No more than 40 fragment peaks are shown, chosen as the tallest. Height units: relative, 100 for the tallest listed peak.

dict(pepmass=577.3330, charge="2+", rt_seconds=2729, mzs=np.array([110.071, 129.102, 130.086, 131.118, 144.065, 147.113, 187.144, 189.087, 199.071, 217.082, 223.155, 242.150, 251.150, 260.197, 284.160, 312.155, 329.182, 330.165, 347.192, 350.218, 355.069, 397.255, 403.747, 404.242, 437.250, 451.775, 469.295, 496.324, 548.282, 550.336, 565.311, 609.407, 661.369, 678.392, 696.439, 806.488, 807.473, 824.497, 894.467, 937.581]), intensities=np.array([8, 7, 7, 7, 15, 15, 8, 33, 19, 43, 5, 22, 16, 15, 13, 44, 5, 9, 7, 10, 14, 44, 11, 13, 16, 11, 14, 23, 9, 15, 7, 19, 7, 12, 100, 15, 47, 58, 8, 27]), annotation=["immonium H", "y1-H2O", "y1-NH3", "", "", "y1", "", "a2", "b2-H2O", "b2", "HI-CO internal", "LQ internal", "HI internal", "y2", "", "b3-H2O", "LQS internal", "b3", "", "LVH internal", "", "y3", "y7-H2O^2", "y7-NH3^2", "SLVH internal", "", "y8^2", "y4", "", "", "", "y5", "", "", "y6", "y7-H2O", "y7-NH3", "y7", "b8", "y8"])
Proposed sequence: DTLQSLVHIK (prob. 99%)
PTMs: none
Molecular formula: C51H88N14O16
Backbone bonds with an ion: 8 of 9
Protein: Tektin-3 (TEKT3, Q9BXF9)
Position in protein: 443-452

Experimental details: Taxon: Homo sapiens. Fragmentation mode: HCD.